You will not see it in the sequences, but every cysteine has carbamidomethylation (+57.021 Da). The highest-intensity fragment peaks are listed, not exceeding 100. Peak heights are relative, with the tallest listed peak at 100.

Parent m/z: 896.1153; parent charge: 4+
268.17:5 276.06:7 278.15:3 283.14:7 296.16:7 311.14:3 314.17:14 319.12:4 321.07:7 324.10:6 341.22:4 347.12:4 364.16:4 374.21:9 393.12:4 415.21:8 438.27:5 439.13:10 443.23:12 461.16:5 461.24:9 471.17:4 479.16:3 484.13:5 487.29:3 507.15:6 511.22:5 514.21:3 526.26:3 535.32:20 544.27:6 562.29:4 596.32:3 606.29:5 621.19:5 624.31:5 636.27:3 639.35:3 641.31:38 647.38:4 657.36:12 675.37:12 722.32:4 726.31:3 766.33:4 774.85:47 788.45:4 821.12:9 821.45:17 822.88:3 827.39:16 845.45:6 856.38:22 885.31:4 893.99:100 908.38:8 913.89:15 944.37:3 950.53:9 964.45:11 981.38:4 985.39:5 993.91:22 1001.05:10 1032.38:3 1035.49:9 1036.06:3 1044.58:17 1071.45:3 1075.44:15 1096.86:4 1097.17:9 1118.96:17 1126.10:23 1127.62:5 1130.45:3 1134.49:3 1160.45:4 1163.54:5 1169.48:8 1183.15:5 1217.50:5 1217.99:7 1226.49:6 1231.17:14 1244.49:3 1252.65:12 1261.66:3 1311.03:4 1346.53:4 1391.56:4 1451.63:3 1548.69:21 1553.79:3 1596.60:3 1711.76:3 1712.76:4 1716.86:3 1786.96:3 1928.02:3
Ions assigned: [(276.06, "internal CD"), (278.15, "y2"), (283.14, "internal FY-28"), (296.16, "b3-18"), (311.14, "internal FY"), (314.17, "b3"), (319.12, "internal CW-28"), (321.07, "internal CC"), (324.10, "internal YC"), (347.12, "internal CW"), (415.21, "y3"), (439.13, "internal YCD"), (443.23, "b4-18"), (461.16, "internal CWN"), (461.24, "b4"), (471.17, "internal FYC"), (484.13, "internal YCC"), (507.15, "internal CCW"), (514.21, "internal PCQQ"), (606.29, "b5-18"), (621.19, "internal CCWN"), (624.31, "b5"), (641.31, "y5"), (726.31, "y11^2"), (766.33, "b6-18"), (774.85, "y12^2"), (827.39, "y6"), (856.38, "y13^2"), (913.89, "y14^2"), (944.37, "b7"), (964.45, "y7"), (985.39, "y15-17^2"), (993.91, "y15^2"), (1035.49, "y8"), (1075.44, "y16^2"), (1118.96, "y17^2"), (1130.45, "b8"), (1163.54, "y9"), (1169.48, "y18^2"), (1217.50, "y19-18^2"), (1217.99, "y19-17^2"), (1226.49, "y19^2"), (1244.49, "b9"), (1311.03, "y20-17^2"), (1451.63, "y11"), (1548.69, "y12"), (1711.76, "y13"), (1712.76, "y13 isotope")]
Candidate peptides:
* EAIFYCCWNTSYCDYPCQQAHWPEHMK, 0.99
Calculated mass: 3580.4192 Da; Matched intensity: 51%; Cleavages seen: 20 of 26; From protein: MYND-type zinc finger-containing chromatin reader ZMYND8 (ZMYND8, Q9ULU4); Order not shown by the fragments: E1-I3, C17-Q18, P23-E24, M26-K27

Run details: This sample is of Homo sapiens origin. Recorded for this sample: strain: U2OS; treatment: hydroxyurea; time: 24 h; extract: His10-SUMO-2 conjugate purification (denaturing). The peptides come from proteins digested with trypsin. The fragments were produced by HCD.